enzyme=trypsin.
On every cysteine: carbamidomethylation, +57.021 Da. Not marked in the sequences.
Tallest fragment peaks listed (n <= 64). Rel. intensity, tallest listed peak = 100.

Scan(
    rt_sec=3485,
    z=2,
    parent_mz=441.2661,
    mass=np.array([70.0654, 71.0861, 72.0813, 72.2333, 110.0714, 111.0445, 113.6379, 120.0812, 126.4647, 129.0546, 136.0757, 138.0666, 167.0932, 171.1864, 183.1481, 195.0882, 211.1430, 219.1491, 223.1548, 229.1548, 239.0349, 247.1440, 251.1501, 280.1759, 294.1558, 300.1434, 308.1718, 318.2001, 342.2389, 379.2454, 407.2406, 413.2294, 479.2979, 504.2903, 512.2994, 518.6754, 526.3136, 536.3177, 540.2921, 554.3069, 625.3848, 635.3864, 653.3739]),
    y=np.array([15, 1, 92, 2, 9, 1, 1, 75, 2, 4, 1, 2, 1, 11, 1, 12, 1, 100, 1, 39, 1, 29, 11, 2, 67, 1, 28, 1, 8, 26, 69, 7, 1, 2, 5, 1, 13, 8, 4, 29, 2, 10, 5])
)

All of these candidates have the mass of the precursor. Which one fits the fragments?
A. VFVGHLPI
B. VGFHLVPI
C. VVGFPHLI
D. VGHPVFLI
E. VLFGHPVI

Choose A, VFVGHLPI.

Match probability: 0.98
Labelled peaks:
y2 229.1548
y3 342.2389
y4 479.2979
y5 536.3177
y6 635.3864
y6 2+ 318.2001
b2 247.1440
b5 540.2921
b6 653.3739
y2-H2O 211.1430
a2 219.1491
a5 512.2994
a6 625.3848
int GH-CO 167.0932
int GH 195.0882
int HL-CO 223.1548
int HL 251.1501
int VGH 294.1558
int GHL 308.1718
int VGHL 407.2406
Imm-P 70.0654
Imm-V 72.0813
Imm-H 110.0714
Imm-F 120.0812